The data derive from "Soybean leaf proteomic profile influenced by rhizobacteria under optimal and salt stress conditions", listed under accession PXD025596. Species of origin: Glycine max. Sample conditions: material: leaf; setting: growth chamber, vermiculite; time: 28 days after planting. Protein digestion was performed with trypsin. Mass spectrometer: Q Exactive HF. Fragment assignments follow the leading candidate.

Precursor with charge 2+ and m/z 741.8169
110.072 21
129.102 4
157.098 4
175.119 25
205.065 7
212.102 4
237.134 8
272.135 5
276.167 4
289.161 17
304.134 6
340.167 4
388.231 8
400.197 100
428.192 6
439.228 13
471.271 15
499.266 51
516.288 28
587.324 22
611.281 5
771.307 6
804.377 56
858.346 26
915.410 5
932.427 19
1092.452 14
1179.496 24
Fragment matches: 175.119 y1 | 289.161 y2 | 388.231 y3 | 516.288 y5 | 587.324 y6 | 804.377 y8 | 932.427 y9 | 1092.452 y10 | 1179.496 y11 | 157.098 b2 | 304.134 b3 | 272.135 y2-NH3 | 499.266 y5-NH3 | 915.410 y9-NH3 | 129.102 a2 | 205.065 GM(+15.99) internal
Assignment: VGM(+15.99)SC(+57.02)QGC(+57.02)AGAVNR (prob. 99%)
Chemical formula: C55H95N21O21S3 | Cleavages seen: 10 of 13 | Stretches of unproven order: V1-G2, G7-C8, G10-A11